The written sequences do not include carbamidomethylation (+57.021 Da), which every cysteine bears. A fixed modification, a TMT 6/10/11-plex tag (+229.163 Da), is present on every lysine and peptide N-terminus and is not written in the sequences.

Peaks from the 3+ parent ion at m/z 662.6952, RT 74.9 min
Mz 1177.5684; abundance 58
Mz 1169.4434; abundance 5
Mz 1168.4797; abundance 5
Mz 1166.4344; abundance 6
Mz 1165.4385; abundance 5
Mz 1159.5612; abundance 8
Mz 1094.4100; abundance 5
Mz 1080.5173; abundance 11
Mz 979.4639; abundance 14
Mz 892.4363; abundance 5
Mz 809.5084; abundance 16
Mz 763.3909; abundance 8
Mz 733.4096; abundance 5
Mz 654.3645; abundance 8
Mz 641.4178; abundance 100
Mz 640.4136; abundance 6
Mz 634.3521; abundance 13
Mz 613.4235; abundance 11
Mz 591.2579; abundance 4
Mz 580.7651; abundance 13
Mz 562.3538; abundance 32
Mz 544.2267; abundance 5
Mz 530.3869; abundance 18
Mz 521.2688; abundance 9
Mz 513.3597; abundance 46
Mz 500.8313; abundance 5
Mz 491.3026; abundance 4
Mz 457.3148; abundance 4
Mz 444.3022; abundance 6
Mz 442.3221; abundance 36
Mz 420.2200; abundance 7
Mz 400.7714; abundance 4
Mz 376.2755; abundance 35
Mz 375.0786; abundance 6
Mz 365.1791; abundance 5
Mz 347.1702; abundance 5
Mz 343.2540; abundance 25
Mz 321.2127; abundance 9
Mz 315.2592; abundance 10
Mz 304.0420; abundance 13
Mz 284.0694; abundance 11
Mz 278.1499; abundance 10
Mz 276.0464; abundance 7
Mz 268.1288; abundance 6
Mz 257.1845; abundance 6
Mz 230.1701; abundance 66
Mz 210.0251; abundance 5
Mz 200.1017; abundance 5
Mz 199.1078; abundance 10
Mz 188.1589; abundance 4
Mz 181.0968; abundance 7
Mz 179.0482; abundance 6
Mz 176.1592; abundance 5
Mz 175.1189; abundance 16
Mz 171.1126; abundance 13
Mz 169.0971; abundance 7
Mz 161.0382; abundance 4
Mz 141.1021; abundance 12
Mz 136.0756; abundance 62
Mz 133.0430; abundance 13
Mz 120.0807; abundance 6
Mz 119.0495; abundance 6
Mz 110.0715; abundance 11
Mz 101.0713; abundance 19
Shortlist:
1. LVAQPAPTSEELTSASR	99%
Modified residues: only the fixed ones
Chemical formula: C82[13C]4H145N22[15N]O30
Theoretical neutral mass: 1985.0632 Da
Error: +0.3 ppm
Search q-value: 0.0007
Protein match: Alpha-2-macroglobulin (A2M, A0A8C0PDB0)
Location: 1218-1234
Precursor neutral mass: 1985.064 Da
Peptide ends: one end was not made by the enzyme
Stretches of unproven order: P5-A6, S14-S16
Labelled peaks: y(1) = 175.1189 | y(4) = 420.2200 | y(5) = 521.2688 | y(6) = 634.3521 | y(7) = 763.3909 | y(8) = 892.4363 | y(9) = 979.4639 | y(10) = 1080.5173 | y(11) = 1177.5684 | b(1) = 343.2540 | b(2) = 442.3221 | b(3) = 513.3597 | b(4) = 641.4178 | b(6) = 809.5084 | y(11)-18 = 1159.5612 | a(1) = 315.2592 | a(4) = 613.4235 | internal-PA-28 = 141.1021 | internal-PA = 169.0971 | internal-VA = 171.1126 | internal-PT-18 = 181.0968 | internal-PT = 199.1078 | internal-AQ = 200.1017 | internal-PTSEE = 544.2267 | Q immonium = 101.0713 | intact tag = 230.1701

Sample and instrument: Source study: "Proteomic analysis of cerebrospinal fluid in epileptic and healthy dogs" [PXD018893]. Material from Canis lupus familiaris was analysed. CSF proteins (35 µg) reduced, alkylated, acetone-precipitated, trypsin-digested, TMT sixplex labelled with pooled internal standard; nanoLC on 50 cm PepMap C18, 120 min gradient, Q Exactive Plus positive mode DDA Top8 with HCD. Experimental condition: material: cerebrospinal fluid. Proteins were digested with trypsin. MS instrument: Q Exactive Plus.